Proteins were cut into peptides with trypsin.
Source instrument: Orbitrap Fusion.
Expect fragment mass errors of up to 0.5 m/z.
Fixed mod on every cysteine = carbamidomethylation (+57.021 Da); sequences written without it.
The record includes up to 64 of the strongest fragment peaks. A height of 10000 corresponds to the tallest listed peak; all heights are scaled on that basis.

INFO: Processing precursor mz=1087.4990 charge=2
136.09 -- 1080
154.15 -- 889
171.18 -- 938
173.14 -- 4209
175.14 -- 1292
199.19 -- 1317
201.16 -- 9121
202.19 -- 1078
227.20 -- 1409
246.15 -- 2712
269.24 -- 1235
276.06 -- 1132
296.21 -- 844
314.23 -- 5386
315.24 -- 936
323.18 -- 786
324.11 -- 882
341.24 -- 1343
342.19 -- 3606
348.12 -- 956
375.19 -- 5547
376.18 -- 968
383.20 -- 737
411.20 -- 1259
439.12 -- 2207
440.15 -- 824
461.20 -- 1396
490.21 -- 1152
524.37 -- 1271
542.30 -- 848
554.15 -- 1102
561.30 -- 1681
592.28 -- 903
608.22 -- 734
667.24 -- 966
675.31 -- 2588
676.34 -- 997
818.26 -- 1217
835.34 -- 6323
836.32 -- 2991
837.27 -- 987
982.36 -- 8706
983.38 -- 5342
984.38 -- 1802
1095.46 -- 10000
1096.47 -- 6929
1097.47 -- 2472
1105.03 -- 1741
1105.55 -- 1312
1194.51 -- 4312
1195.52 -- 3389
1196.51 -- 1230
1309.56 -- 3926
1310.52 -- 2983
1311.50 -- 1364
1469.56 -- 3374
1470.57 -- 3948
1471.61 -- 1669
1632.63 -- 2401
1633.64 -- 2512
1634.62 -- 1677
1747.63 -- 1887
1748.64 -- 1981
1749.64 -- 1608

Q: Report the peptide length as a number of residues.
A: 18 residues.

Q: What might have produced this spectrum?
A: SLLLDYCDVLFCNADEAR (99%)

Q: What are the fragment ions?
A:
175.14 → y1
246.15 → y2
375.19 → y3
490.21 → y4
561.30 → y5
675.31 → y6
835.34 → y7
982.36 → y8
1095.46 → y9
1194.51 → y10
1309.56 → y11
1469.56 → y12
1632.63 → y13
1747.63 → y14
201.16 → b2
314.23 → b3
542.30 → b5
818.26 → y7-NH3
296.21 → b3-H2O
524.37 → b5-H2O
173.14 → a2
136.09 → immonium Y
376.18 → y3 iso1
676.34 → y6 iso1
836.32 → y7 iso1
983.38 → y8 iso1
1096.47 → y9 iso1
1195.52 → y10 iso1
1310.52 → y11 iso1
1633.64 → y13 iso1
1748.64 → y14 iso1

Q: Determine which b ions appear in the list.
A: b2, b3 and b5.

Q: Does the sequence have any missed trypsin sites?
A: Missed cleavages: none.

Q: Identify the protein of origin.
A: PfkB (Tery_3284, Q10ZC8), residues 210 to 227.